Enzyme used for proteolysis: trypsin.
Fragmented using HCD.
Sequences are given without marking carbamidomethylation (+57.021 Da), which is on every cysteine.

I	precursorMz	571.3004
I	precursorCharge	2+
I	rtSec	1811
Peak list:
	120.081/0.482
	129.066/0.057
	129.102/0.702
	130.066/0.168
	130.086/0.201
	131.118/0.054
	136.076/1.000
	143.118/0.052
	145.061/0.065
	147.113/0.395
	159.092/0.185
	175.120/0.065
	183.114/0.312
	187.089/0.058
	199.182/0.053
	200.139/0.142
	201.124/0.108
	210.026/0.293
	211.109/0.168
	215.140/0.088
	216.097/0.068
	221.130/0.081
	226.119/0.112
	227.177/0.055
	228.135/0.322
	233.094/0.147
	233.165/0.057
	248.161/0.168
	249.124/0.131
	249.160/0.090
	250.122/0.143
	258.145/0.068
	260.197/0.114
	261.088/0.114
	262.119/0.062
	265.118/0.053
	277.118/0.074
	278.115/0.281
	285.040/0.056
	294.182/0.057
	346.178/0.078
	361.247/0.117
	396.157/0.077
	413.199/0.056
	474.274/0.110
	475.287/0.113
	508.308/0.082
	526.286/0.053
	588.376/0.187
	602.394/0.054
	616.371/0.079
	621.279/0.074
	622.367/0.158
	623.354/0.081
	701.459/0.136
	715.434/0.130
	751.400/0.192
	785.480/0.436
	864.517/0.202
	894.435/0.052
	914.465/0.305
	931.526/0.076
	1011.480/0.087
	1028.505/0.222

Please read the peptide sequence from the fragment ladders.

At charge 2+, a precursor m/z of 571.3004 gives a neutral mass of 1140.586 Da.

Reading from the C-terminal end, the y series starts at water plus a proton (19.018):
y1 147.113: +128.095 = K
y2 248.161: +101.048 = T
y3 361.247: +113.086 = L/I
y 751.400: +390.153 = a gap (residues unknown)
y 914.465: +163.065 = Y
y 1028.505: +114.040 = N
What remains between the final y ion and the whole peptide (MH+)? 113.09 = L/I

b series, N-terminal end first, starting from the mass of a proton (1.007):
b2 228.135: +227.128 = a gap that may be A + R, or L/I + N, or Q + V (this step gives no order)
b 894.435: +666.300 = a gap (residues unknown)
Interval from the last b ion to the full peptide (MH+ less H2O): 229.15 = a gap that may be K + T (this step gives no order)

Combined: LNY<390.153>LTK. These steps give only the mass of each gap. Any L could be I.

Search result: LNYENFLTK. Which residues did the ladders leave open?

390.153: ENF, 390.154 by calculation
Calculated mass 1140.582 Da; observed 1140.586 Da.

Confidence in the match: near certain
Peak labels:
120.081,immonium F
129.102,y1-18
130.086,y1-17
136.076,immonium Y
147.113,y1
200.139,a2
211.109,b2-17
215.140,internal LT
228.135,b2
248.161,y2
262.119,internal NF
361.247,y3
751.400,y6
894.435,b7
914.465,y7
1011.480,y8-17
1028.505,y8
Likely co-fragmented peptide: YNYLLTNIK (2+), giving y2 260.197, b2 278.115, y4 475.287, y5 588.376, y6 701.459, y7 864.517